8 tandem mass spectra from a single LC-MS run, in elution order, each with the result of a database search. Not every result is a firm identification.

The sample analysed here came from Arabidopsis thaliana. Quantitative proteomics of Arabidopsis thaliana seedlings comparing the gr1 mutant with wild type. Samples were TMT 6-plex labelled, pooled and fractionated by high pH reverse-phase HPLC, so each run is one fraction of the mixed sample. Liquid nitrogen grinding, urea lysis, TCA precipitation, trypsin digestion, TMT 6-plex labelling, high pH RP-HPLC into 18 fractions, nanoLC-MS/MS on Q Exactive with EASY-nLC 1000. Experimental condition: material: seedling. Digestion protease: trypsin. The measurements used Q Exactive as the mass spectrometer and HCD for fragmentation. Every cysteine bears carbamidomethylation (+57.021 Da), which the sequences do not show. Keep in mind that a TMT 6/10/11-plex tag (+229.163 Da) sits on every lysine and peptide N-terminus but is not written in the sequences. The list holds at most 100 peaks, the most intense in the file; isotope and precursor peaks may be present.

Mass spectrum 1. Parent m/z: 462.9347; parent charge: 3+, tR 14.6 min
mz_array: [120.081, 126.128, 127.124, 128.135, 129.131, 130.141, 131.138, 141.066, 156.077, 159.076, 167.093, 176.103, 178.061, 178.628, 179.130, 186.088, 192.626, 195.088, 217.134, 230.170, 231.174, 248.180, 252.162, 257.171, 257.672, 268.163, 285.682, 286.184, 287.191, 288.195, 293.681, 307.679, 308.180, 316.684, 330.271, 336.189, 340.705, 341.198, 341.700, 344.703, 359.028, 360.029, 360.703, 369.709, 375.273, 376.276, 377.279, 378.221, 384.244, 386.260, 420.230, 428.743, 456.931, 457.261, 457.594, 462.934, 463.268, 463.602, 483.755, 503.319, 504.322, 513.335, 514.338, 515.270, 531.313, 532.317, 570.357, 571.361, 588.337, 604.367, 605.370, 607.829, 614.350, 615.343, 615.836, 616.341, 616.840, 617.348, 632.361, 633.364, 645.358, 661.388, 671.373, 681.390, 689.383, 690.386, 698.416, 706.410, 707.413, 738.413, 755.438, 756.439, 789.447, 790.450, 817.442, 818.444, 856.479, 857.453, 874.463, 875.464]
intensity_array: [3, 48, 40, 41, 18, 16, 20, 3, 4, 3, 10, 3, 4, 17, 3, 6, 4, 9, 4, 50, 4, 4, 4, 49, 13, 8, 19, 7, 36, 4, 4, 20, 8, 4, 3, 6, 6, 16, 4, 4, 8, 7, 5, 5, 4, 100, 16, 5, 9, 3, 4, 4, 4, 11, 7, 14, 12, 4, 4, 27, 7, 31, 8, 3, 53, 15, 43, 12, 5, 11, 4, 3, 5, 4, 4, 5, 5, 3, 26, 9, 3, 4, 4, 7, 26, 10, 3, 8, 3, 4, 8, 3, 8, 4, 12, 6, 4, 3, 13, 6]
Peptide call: GPFTGQGHK, probability 0.99
Explained intensity: 84%
Bonds covered: 8 of 8
Measured neutral mass: 1385.782 Da
Residues whose order the peaks leave open: none
Identified fragments: 376.276 = y1, 531.313 = b3, 230.170 = tag ion, 257.171 = y2²⁺, 126.128 = reporter, 570.357 = y3, 128.135 = reporter, 127.124 = reporter, 287.191 = b1, 513.335 = y2, 503.319 = a3, 632.361 = b4, 689.383 = b5, 131.138 = reporter, 285.682 = y3²⁺, 129.131 = reporter, 377.279 = y1 isotope, 130.141 = reporter, 341.198 = y4-NH3²⁺, 532.317 = b3 isotope, 462.934 = prec³⁺, 874.463 = b7, 257.672 = y2²⁺ isotope, 463.268 = prec³⁺ isotope, 817.442 = b6, 571.361 = y3 isotope, 457.261 = prec-NH3³⁺, 604.367 = a4, 690.386 = b5 isotope, 167.093 = int(GH-CO), 384.244 = b2, 195.088 = int(GH), 633.364 = b4 isotope, 755.438 = y5, 789.447 = a6, 514.338 = y2 isotope, 504.322 = a3 isotope, 457.594 = prec-NH3³⁺ isotope, 286.184 = y3²⁺ isotope, 681.390 = y4-NH3, 875.464 = b7 isotope, 186.088 = int(GQ), 818.444 = b6 isotope, 614.350 = b4-H2O, 378.221 = y5²⁺, 369.709 = y5-NH3²⁺, 231.174 = tag ion isotope, 456.931 = prec-H2O³⁺, 341.700 = y4-NH3²⁺ isotope, 738.413 = y5-NH3, 463.602 = prec³⁺ 2nd isotope, 288.195 = b1 isotope, 420.230 = y6-NH3²⁺, 661.388 = a5, 790.450 = a6 isotope, 605.370 = a4 isotope, 856.479 = y6, 428.743 = y6²⁺, 671.373 = b5-H2O, 120.081 = F immonium, 756.439 = y5 isotope, 159.076 = int(TG), 698.416 = y4, 141.066 = int(TG-H2O)

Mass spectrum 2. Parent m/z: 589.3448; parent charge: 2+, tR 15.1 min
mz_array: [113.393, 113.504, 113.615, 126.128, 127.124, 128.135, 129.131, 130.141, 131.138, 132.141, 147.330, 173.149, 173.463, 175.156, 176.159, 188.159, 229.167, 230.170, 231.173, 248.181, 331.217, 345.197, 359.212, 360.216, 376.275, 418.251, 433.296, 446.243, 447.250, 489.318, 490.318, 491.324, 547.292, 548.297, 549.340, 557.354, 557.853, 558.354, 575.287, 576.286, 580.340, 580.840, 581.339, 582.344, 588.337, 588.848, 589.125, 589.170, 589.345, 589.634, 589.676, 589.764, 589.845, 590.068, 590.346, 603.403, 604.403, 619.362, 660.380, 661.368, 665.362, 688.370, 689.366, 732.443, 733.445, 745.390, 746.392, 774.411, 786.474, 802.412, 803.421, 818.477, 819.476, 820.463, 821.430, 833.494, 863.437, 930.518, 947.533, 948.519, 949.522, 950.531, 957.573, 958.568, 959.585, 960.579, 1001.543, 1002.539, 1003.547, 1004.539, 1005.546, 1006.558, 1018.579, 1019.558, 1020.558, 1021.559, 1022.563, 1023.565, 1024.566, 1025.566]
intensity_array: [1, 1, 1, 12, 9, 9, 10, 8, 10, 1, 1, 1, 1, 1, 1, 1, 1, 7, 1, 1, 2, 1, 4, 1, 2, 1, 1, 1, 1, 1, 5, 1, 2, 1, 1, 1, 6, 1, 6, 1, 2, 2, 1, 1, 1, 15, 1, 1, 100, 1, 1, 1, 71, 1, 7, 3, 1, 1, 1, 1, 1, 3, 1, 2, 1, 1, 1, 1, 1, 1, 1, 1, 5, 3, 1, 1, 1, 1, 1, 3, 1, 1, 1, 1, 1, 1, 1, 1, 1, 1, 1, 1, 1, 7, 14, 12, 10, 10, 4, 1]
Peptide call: ESEIGGK, probability 0.65; else ESELGGK, probability 0.35
The sequence fits with Ile and with Leu.
Measured neutral mass: 1176.675 Da
Identified fragments under the best match: 589.345 = prec²⁺, 126.128 = reporter, 129.131 = reporter, 131.138 = reporter, 127.124 = reporter, 128.135 = reporter, 130.141 = reporter, 230.170 = tag ion, 575.287 = b3, 490.318 = y3, 819.476 = y6, 359.212 = b1, 603.403 = y4, 688.370 = b4, 580.340 = prec-H2O²⁺, 331.217 = a1, 732.443 = y5, 580.840 = prec-H2O²⁺ isotope, 547.292 = a3, 376.275 = y1, 446.243 = b2, 433.296 = y2, 576.286 = b3 isotope, 745.390 = b5, 802.412 = b6, 491.324 = y3 isotope, 604.403 = y4 isotope, 660.380 = a4, 231.173 = tag ion isotope, 733.445 = y5 isotope, 418.251 = a2, 803.421 = b6 isotope, 360.216 = b1 isotope, 746.392 = b5 isotope, 548.297 = a3 isotope, 132.141 = reporter isotope, 447.250 = b2 isotope, 581.339 = prec-H2O²⁺ 2nd isotope

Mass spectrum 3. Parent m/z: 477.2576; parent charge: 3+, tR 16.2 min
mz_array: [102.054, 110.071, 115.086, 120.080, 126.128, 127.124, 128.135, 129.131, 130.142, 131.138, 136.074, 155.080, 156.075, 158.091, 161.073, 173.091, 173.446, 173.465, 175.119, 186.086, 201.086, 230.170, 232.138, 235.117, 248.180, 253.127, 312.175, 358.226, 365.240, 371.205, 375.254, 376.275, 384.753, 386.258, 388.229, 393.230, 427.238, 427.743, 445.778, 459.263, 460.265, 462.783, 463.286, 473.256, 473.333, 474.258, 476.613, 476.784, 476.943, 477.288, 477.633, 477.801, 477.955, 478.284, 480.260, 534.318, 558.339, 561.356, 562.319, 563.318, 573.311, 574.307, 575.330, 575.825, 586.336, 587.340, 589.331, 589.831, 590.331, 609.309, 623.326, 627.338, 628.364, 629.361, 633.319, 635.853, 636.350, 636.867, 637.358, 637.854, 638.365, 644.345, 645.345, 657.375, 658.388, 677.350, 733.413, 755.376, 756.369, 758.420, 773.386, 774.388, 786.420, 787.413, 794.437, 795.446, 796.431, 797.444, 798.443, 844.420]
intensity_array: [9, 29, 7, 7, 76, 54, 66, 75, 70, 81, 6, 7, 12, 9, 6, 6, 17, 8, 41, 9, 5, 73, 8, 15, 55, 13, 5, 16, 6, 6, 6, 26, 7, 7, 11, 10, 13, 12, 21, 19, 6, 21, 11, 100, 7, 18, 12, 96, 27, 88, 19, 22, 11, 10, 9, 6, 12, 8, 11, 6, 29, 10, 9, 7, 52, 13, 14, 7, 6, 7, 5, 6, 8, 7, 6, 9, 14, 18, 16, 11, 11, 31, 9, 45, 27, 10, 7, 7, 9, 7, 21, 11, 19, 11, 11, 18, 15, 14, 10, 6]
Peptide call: QDLAEANANVR, probability 0.99
Explained intensity: 51%
Bonds covered: 9 of 10
Measured neutral mass: 1428.751 Da
Residues whose order the peaks leave open: N9-V10
Identified fragments: 473.256 = b2, 131.138 = reporter, 126.128 = reporter, 129.131 = reporter, 230.170 = tag ion, 130.142 = reporter, 128.135 = reporter, 127.124 = reporter, 586.336 = b3, 657.375 = b4, 175.119 = y1, 644.345 = y6, 573.311 = y5, 773.386 = y7, 786.420 = b5, 459.263 = y4, 474.258 = b2 isotope, 358.226 = b1, 587.340 = b3 isotope, 558.339 = a3, 388.229 = y3, 774.388 = y7 isotope, 756.369 = y7-NH3, 158.091 = y1-NH3, 102.054 = E immonium, 645.345 = y6 isotope, 755.376 = y7-H2O, 758.420 = a5, 844.420 = y8, 460.265 = y4 isotope, 371.205 = y3-NH3

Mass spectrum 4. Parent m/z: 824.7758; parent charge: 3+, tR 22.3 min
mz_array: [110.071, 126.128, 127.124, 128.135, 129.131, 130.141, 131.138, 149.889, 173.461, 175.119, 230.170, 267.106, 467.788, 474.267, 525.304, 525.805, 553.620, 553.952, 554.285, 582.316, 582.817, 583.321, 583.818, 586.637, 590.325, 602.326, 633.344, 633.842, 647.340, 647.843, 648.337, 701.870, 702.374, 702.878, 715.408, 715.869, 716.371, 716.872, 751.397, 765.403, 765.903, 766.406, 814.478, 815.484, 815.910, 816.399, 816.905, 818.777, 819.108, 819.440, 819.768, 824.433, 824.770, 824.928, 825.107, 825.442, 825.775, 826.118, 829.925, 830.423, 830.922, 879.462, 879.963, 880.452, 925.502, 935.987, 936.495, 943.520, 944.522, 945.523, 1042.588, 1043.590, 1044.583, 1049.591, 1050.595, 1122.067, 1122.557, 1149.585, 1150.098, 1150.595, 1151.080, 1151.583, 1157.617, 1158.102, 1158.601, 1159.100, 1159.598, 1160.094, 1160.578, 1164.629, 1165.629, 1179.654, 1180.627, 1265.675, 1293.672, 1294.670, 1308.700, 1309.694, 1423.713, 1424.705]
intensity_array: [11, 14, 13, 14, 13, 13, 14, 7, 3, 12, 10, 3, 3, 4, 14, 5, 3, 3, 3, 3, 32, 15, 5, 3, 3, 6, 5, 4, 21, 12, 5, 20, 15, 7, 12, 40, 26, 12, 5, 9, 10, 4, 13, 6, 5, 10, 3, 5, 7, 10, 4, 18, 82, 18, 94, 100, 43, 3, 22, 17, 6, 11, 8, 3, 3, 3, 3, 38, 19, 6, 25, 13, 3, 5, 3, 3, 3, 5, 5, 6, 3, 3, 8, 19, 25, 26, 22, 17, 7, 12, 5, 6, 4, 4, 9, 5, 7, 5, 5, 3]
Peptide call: FKAEDDEHVEVIQGIER, probability 0.99
Explained intensity: 75%
Bonds covered: 11 of 16
Measured neutral mass: 2471.306 Da
Residues whose order the peaks leave open: F1-E4, G14-E16
Identified fragments: 825.442 = prec³⁺ 2nd isotope, 825.107 = prec³⁺ isotope, 824.770 = prec³⁺, 825.775 = prec³⁺ 3rd isotope, 715.869 = b8²⁺, 943.520 = y8, 582.817 = b6²⁺, 716.371 = b8²⁺ isotope, 1042.588 = y9, 829.925 = b10²⁺, 647.340 = b7²⁺, 944.522 = y8 isotope, 830.423 = b10²⁺ isotope, 583.321 = b6²⁺ isotope, 126.128 = reporter, 525.304 = b5²⁺, 131.138 = reporter, 128.135 = reporter, 129.131 = reporter, 814.478 = y7, 130.141 = reporter, 127.124 = reporter, 1043.590 = y9 isotope, 716.872 = b8²⁺ 2nd isotope, 715.408 = y6, 647.843 = b7²⁺ isotope, 175.119 = y1, 1164.629 = b6, 110.071 = H immonium, 879.462 = b11²⁺, 230.170 = tag ion, 765.903 = b9²⁺ isotope, 819.440 = prec-H2O³⁺ 2nd isotope, 765.403 = b9²⁺, 1293.672 = b7, 879.963 = b11²⁺ isotope, 819.108 = prec-H2O³⁺ isotope, 1308.700 = y11, 815.484 = y7 isotope, 602.326 = y5, 945.523 = y8 2nd isotope, 830.922 = b10²⁺ 2nd isotope, 1179.654 = y10, 1294.670 = b7 isotope, 1423.713 = y12, 818.777 = prec-H2O³⁺, 1049.591 = b5, 1165.629 = b6 isotope, 583.818 = b6²⁺ 2nd isotope, 525.805 = b5²⁺ isotope, 1309.694 = y11 isotope, 766.406 = b9²⁺ 2nd isotope, 819.768 = prec-H2O³⁺ 3rd isotope, 474.267 = y4, 1265.675 = a7, 590.325 = y10²⁺, 1424.705 = y12 isotope, 467.788 = b4²⁺, 925.502 = y8-H2O, 1050.595 = b5 isotope, 267.106 = int(EH)

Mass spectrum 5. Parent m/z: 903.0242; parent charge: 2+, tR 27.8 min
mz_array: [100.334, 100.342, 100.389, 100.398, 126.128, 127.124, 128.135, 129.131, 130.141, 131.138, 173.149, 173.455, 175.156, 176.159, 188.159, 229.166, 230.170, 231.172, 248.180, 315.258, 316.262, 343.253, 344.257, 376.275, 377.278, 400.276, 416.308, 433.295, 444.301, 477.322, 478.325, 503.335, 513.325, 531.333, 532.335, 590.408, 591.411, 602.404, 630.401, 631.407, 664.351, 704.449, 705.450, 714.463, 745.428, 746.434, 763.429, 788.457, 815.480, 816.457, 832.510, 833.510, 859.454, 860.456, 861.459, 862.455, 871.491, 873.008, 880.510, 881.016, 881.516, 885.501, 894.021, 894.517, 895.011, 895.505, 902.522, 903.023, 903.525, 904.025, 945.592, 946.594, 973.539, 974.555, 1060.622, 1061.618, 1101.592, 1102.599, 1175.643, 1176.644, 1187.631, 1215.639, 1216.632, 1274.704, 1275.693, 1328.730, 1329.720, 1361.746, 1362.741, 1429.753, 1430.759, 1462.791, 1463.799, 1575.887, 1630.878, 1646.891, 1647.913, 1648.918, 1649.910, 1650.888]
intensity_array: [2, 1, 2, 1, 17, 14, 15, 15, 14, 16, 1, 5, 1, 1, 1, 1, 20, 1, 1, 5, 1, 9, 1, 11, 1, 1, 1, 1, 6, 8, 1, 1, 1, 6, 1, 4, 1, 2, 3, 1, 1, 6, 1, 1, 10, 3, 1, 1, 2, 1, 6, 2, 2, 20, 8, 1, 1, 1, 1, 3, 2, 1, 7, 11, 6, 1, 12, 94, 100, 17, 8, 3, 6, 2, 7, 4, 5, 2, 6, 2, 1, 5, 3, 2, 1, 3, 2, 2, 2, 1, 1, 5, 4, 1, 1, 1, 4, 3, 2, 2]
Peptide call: LTSVDDIQNLTK, probability 0.99
Explained intensity: 87%
Bonds covered: 11 of 11
Measured neutral mass: 1804.034 Da
Residues whose order the peaks leave open: none
Identified fragments: 903.525 = prec²⁺ isotope, 903.023 = prec²⁺, 860.456 = b6, 230.170 = tag ion, 904.025 = prec²⁺ 2nd isotope, 126.128 = reporter, 131.138 = reporter, 128.135 = reporter, 129.131 = reporter, 130.141 = reporter, 127.124 = reporter, 894.517 = prec-NH3²⁺, 376.275 = y1, 745.428 = b5, 343.253 = b1, 945.592 = y6, 477.322 = y2, 861.459 = b6 isotope, 1060.622 = y7, 894.021 = prec-H2O²⁺, 704.449 = y4, 973.539 = b7, 832.510 = y5, 1175.643 = y8, 444.301 = b2, 531.333 = b3, 1215.639 = b9, 1101.592 = b8, 1462.791 = y11, 315.258 = a1, 590.408 = y3, 1463.799 = y11 isotope, 1061.618 = y7 isotope, 1328.730 = b10, 946.594 = y6 isotope, 630.401 = b4, 1216.632 = b9 isotope, 746.434 = b5 isotope, 1361.746 = y10, 833.510 = y5 isotope, 1176.644 = y8 isotope, 1102.599 = b8 isotope, 1274.704 = y9, 1362.741 = y10 isotope, 815.480 = y5-NH3, 602.404 = a4, 503.335 = a3, 705.450 = y4 isotope, 478.325 = y2 isotope, 862.455 = b6 2nd isotope, 377.278 = y1 isotope, 513.325 = b3-H2O, 231.172 = tag ion isotope, 532.335 = b3 isotope, 591.411 = y3 isotope, 631.407 = b4 isotope, 344.257 = b1 isotope, 316.262 = a1 isotope, 416.308 = a2

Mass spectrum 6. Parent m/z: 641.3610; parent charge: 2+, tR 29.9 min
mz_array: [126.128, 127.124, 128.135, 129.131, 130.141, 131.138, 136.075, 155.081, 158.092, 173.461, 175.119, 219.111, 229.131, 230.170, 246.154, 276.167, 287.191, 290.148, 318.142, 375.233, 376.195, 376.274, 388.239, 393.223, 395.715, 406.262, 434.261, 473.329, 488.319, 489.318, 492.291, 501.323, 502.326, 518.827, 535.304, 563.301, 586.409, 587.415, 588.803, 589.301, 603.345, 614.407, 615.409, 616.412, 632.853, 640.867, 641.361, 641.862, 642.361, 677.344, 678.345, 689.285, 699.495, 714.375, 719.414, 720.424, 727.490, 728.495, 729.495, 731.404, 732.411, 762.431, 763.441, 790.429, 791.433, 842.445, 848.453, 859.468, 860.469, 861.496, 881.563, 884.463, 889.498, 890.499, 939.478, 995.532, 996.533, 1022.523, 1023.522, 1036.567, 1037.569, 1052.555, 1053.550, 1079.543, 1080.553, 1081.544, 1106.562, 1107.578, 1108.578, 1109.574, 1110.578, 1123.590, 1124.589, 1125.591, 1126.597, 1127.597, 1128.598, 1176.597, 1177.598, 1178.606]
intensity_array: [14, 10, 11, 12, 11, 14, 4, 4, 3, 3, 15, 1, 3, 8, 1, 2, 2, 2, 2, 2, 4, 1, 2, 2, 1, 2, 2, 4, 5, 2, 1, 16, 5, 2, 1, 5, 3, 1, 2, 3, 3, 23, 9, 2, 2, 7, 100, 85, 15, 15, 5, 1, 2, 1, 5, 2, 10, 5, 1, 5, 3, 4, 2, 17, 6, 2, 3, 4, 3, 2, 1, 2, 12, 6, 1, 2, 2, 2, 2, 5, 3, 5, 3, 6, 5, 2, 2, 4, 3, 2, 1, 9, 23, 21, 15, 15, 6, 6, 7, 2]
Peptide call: GFENLVFAR, probability 0.99
Explained intensity: 58%
Bonds covered: 8 of 8
Measured neutral mass: 1280.707 Da
Residues whose order the peaks leave open: none
Identified fragments: 641.361 = prec²⁺, 641.862 = prec²⁺ isotope, 790.429 = b5, 677.344 = b4, 175.119 = y1, 642.361 = prec²⁺ 2nd isotope, 131.138 = reporter, 126.128 = reporter, 129.131 = reporter, 889.498 = b6, 130.141 = reporter, 128.135 = reporter, 127.124 = reporter, 230.170 = tag ion, 791.433 = b5 isotope, 890.499 = b6 isotope, 1036.567 = b7, 678.345 = b4 isotope, 719.414 = y6, 563.301 = b3, 762.431 = a5, 376.195 = y3-NH3, 229.131 = y2-NH3, 1037.569 = b7 isotope, 158.092 = y1-NH3, 848.453 = y7, 287.191 = b1, 861.496 = a6, 995.532 = y8, 434.261 = b2, 393.223 = y3, 763.441 = a5 isotope, 632.853 = prec-NH3²⁺, 996.533 = y8 isotope, 406.262 = a2, 492.291 = y4, 535.304 = a3, 246.154 = y2

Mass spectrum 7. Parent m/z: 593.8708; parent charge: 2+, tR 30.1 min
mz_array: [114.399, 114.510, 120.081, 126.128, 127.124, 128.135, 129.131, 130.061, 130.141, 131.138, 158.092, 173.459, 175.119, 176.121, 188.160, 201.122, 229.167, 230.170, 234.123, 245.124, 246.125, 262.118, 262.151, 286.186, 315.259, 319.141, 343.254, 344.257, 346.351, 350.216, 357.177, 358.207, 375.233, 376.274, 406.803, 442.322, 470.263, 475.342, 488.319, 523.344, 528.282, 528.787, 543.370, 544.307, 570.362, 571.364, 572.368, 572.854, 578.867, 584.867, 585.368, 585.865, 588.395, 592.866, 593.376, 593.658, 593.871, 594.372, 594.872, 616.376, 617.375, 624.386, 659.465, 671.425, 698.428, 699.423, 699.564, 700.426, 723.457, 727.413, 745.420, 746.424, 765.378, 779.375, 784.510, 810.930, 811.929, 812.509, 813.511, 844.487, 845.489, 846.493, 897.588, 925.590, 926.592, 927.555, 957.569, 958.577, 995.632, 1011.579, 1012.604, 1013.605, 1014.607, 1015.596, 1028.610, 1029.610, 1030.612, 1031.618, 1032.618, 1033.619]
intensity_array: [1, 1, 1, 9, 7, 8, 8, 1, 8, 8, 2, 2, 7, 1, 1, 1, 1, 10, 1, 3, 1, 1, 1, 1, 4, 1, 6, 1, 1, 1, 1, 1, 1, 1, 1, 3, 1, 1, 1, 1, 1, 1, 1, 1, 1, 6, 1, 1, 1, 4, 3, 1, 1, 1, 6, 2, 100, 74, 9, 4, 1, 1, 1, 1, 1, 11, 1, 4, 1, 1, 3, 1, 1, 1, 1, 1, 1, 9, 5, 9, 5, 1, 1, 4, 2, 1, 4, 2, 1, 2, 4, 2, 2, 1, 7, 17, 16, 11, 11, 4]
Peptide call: IVEQLLSR, probability 0.50; else LVEQILSR, probability 0.50
The sequence fits with Ile and with Leu.
Measured neutral mass: 1185.727 Da
Identified fragments under the best match: 593.871 = prec²⁺, 594.372 = prec²⁺ isotope, 699.423 = b4, 230.170 = tag ion, 844.487 = y7, 812.509 = b5, 594.872 = prec²⁺ 2nd isotope, 126.128 = reporter, 131.138 = reporter, 129.131 = reporter, 128.135 = reporter, 130.141 = reporter, 175.119 = y1, 127.124 = reporter, 343.254 = b1, 571.364 = b3, 845.489 = y7 isotope, 813.511 = b5 isotope, 315.259 = a1, 584.867 = prec-H2O²⁺, 616.376 = y5, 925.590 = b6, 700.426 = b4 isotope, 585.368 = prec-H2O²⁺ isotope, 442.322 = b2, 745.420 = y6, 245.124 = y2-NH3, 926.592 = b6 isotope, 158.092 = y1-NH3, 572.368 = b3 isotope, 617.375 = y5 isotope, 784.510 = a5, 262.151 = y2, 746.424 = y6 isotope, 358.207 = y3-NH3, 357.177 = int(VEQ), 671.425 = a4, 585.865 = prec-H2O²⁺ 2nd isotope, 375.233 = y3, 470.263 = int(VEQL), 488.319 = y4, 846.493 = y7 2nd isotope, 543.370 = a3, 727.413 = y6-H2O, 176.121 = y1 isotope, 246.125 = y2-NH3 isotope, 201.122 = int(LS), 344.257 = b1 isotope

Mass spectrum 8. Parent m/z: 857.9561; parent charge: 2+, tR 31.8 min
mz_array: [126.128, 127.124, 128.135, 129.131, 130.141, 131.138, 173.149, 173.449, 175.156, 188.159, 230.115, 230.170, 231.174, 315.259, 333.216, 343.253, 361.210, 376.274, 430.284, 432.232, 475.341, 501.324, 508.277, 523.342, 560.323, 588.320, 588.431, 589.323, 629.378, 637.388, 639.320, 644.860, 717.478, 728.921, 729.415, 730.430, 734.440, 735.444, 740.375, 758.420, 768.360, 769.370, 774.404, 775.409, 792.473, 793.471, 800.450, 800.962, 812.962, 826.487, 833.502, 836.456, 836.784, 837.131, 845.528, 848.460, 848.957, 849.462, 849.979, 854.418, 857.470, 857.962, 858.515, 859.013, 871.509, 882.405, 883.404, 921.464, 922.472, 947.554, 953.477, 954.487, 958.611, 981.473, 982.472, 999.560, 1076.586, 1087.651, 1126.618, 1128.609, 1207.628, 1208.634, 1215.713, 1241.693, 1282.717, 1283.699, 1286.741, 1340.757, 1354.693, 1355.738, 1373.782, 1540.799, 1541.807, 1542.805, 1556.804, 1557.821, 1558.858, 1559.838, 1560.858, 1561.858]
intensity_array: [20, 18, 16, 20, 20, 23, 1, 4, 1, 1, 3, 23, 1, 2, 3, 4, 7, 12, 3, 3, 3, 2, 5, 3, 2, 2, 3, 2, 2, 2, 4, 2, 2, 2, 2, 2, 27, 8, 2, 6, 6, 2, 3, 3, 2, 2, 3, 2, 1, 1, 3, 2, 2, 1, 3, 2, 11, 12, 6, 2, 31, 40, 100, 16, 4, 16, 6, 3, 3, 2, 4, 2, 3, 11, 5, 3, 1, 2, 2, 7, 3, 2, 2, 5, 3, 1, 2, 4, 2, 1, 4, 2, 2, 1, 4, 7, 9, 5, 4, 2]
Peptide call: MFMENVPNFK, probability 0.99
Explained intensity: 45%
Bonds covered: 9 of 9
Measured neutral mass: 1713.898 Da
Residues whose order the peaks leave open: none
Identified fragments: 734.440 = y4, 131.138 = reporter, 230.170 = tag ion, 129.131 = reporter, 126.128 = reporter, 130.141 = reporter, 127.124 = reporter, 128.135 = reporter, 882.405 = b5, 849.462 = prec-H2O²⁺ isotope, 376.274 = y1, 848.957 = prec-H2O²⁺, 981.473 = b6, 735.444 = y4 isotope, 361.210 = b1, 883.404 = b5 isotope, 768.360 = b4, 508.277 = b2, 982.472 = b6 isotope, 953.477 = a6, 639.320 = b3, 523.342 = y2, 1207.628 = y8, 833.502 = y5, 333.216 = a1, 947.554 = y6, 1208.634 = y8 isotope, 1354.693 = y9, 954.487 = a6 isotope, 637.388 = y3, 769.370 = b4 isotope, 231.174 = tag ion isotope, 1076.586 = y7
Probably co-isolated: LSAQELQELVK (2+), giving 430.284 = b2, 475.341 = y2, 501.324 = b3, 629.378 = b4, 758.420 = b5, 845.528 = y5, 871.509 = b6, 958.611 = y6, 999.560 = b7, 1087.651 = y7, 1128.609 = b8, 1215.713 = y8, 1241.693 = b9, 1286.741 = y9, 1340.757 = b10, 1373.782 = y10